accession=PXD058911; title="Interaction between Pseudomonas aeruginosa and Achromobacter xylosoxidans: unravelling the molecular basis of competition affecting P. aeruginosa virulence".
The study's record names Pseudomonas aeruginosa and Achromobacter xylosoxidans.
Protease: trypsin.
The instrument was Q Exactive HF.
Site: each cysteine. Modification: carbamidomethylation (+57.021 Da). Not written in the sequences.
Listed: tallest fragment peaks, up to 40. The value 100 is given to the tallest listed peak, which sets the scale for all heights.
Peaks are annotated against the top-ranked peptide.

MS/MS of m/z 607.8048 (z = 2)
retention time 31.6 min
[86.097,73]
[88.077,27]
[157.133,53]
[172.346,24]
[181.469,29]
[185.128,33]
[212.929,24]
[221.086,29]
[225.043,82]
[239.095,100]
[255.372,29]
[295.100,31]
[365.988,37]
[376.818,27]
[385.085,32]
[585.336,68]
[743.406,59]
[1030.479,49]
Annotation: 585.336 [y5], 743.406 [y7], 1030.479 [y10], 185.128 [b2], 157.133 [a2], 86.097 [imm L/I]
Proposed peptides:
1. LADGDGTPLEAR [90%]
Modified residues: none | Molecular formula: C50H83N15O20 | Monoisotopic mass: 1213.5939 Da | Matched intensity: 42% | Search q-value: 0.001 | Protein's organism: Pseudomonas aeruginosa